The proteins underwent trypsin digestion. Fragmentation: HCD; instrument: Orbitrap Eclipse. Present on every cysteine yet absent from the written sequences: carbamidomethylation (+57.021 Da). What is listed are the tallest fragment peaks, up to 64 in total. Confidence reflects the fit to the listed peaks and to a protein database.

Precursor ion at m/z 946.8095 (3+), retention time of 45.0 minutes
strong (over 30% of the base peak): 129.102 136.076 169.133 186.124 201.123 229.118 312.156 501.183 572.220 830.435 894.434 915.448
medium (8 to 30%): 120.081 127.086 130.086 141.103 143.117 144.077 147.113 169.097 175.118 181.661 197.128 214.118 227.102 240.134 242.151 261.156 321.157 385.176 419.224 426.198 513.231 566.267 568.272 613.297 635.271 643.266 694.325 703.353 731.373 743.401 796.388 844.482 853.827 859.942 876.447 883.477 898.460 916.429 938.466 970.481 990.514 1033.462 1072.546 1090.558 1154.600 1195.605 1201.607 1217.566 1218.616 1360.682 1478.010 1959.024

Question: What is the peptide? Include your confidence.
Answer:
- DIYDQKLTLQPVDNSTISLQM[Oxidation]GTNK, 0.99

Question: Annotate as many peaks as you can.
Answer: [(129.102, "y1-H2O"), (130.086, "y1-NH3"), (136.076, "Y immonium"), (147.113, "y1"), (201.123, "a2"), (229.118, "b2"), (261.156, "y2"), (312.156, "int. PVD"), (419.224, "y4"), (426.198, "int. PVDN"), (513.231, "int. PVDNS"), (566.267, "y5"), (635.271, "b5"), (694.325, "y6"), (743.401, "y7-CH4SO"), (830.435, "y8-CH4SO"), (876.447, "b7"), (894.434, "y8"), (1090.558, "b9"), (1195.605, "y11"), (1201.607, "b10-NH3"), (1218.616, "b10")]

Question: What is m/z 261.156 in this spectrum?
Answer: m/z 261.156 is assigned as y2, that is, the last 2 residues (NK), charge 1+.